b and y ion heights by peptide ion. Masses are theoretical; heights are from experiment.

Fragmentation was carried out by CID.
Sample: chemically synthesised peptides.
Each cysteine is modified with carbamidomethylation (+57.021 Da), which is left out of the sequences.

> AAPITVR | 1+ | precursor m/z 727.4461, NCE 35
(240.134, 265) = b3
(274.187, 206) = y2
(353.218, 177) = b4
(375.235, 235) = y3
(454.266, 588) = b5
(488.319, 88) = y4
(553.334, 412) = b6
(585.372, 1000) = y5
(656.409, 206) = y6

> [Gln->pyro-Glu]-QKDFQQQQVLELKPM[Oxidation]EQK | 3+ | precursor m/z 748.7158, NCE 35
(240.134, 110) = b2
(275.171, 60) = y2
(276.128, 20) = y4++
(324.655, 30) = y5++
(355.161, 130) = b3
(388.702, 50) = y6++
(404.214, 30) = y3
(443.706, 60) = b7++
(445.244, 150) = y7++
(502.230, 300) = b4
(507.736, 200) = b8++
(509.766, 30) = y8++
(551.249, 30) = y4
(557.270, 180) = b9++
(566.308, 200) = y9++
(613.812, 140) = b10++
(615.842, 130) = y10++
(630.288, 220) = b5
(648.302, 1000) = y5
(678.333, 40) = b11++
(679.871, 160) = y11++
(734.875, 220) = b12++
(758.347, 130) = b6
(776.397, 430) = y6
(798.923, 340) = b13++
(807.930, 420) = y13++
(847.449, 10) = b14++
(871.959, 460) = y14++
(886.405, 110) = b7
(889.481, 280) = y7
(920.967, 40) = b15++
(945.493, 430) = y15++
(985.488, 280) = b16++
(1003.007, 530) = y16++
(1014.464, 190) = b8
(1018.524, 220) = y8
(1049.517, 110) = b17++
(1113.532, 280) = b9
(1131.608, 180) = y9
(1226.616, 140) = b10
(1230.676, 70) = y10
(1355.659, 170) = b11
(1358.735, 40) = y11
(1468.743, 140) = b12
(1596.838, 20) = b13

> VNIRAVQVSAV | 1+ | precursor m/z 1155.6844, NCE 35
(483.304, 80) = b4
(554.341, 30) = b5
(653.409, 20) = b6
(781.468, 70) = b7
(829.489, 30) = y8
(880.536, 60) = b8
(942.573, 60) = y9
(967.568, 50) = b9
(1038.605, 170) = b10
(1056.616, 1000) = y10

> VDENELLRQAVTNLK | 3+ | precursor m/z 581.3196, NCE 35
(187.624, 50) = y3++
(215.103, 140) = b2
(260.197, 10) = y2
(344.145, 40) = b3
(374.240, 30) = y3
(387.229, 10) = y7++
(458.188, 40) = b4
(465.280, 550) = y8++
(475.287, 210) = y4
(485.254, 150) = b8++
(521.822, 440) = y9++
(549.283, 190) = b9++
(574.356, 410) = y5
(584.801, 40) = b10++
(587.231, 20) = b5
(634.336, 100) = b11++
(642.885, 180) = y11++
(645.393, 180) = y6
(684.859, 30) = b12++
(700.315, 350) = b6
(741.881, 10) = b13++
(764.428, 1000) = y13++
(773.452, 170) = y7
(798.423, 30) = b14++
(813.399, 220) = b7
(821.942, 610) = y14++
(969.500, 30) = b8
(1168.596, 10) = b10